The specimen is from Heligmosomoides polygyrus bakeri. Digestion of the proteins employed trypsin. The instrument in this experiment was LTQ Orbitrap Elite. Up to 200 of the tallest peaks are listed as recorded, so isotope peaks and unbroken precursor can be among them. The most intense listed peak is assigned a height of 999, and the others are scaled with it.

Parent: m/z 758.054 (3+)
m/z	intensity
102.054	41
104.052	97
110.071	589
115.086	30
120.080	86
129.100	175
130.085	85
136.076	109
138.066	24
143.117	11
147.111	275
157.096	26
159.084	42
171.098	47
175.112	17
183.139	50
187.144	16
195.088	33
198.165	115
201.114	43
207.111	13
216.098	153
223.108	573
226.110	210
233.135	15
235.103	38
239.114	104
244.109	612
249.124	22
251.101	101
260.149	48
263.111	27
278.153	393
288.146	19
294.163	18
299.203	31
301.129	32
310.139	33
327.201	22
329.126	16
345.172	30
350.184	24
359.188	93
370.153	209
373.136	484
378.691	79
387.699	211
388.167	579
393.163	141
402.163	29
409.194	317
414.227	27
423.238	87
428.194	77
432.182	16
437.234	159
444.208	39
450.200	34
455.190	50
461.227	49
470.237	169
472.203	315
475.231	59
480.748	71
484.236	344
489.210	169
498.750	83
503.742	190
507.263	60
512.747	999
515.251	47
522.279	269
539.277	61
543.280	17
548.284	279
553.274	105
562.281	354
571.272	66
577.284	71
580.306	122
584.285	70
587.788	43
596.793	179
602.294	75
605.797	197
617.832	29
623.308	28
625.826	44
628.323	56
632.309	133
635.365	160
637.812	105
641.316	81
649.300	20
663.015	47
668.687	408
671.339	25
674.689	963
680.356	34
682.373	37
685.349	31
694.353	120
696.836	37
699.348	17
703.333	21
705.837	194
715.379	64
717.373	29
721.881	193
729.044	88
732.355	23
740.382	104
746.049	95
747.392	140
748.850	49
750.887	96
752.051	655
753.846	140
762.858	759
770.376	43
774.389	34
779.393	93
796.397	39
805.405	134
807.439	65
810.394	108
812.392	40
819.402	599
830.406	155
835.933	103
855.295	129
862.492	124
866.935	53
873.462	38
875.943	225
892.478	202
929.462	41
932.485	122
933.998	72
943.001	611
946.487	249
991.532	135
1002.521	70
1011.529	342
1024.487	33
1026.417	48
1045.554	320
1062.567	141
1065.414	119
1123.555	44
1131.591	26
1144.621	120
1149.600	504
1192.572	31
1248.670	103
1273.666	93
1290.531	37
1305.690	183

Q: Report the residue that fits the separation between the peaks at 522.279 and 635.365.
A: Delta = 113.086; match: leucine or isoleucine (L/I) (residue mass 113.084).

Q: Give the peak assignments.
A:
mz,ion
102.05,E immonium
104.05,M immonium
110.07,H immonium
130.09,y1-NH3
136.08,Y immonium
147.11,y1
157.10,int(GV)
195.09,int(HG)
223.11,a2
239.11,int(HT)
251.10,b2
278.15,y2
301.13,int(YH)
370.15,b3-H2O
402.16,int(SAEN)
409.19,y3
423.24,y7-NH3²⁺
475.23,b8-H2O²⁺
484.24,b8²⁺
489.21,b4
503.74,b9-H2O²⁺
512.75,b9²⁺
522.28,y4
553.27,b10-H2O²⁺
562.28,b10²⁺
584.29,b5-H2O
596.79,b11-H2O²⁺
602.29,b5
605.80,b11²⁺
632.31,b12-H2O²⁺
635.37,y5
641.32,b12²⁺
674.69,y18³⁺
696.84,b13-H2O²⁺
705.84,b13²⁺
715.38,b6
721.88,y13²⁺
729.04,y19³⁺
752.05,precursor-H2O³⁺
753.85,b14-H2O²⁺
762.86,b14²⁺
779.39,y14²⁺
810.39,b15-H2O²⁺
812.39,b7-H2O
819.40,b15²⁺
830.41,b7
835.93,y15²⁺
862.49,y7
866.94,b16-H2O²⁺
875.94,b16²⁺
892.48,y16²⁺
932.49,b17²⁺
934.00,y17-H2O²⁺
943.00,y17²⁺
991.53,y8
1002.52,y18-H2O²⁺
1011.53,y18²⁺
1024.49,b9
1062.57,y9
1123.56,b10
1131.59,y10-H2O
1149.60,y10
1192.57,b11-H2O
1248.67,y11
1305.69,y12

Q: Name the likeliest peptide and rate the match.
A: {"SYHTLIDHGVSAENIILMMK": 0.99}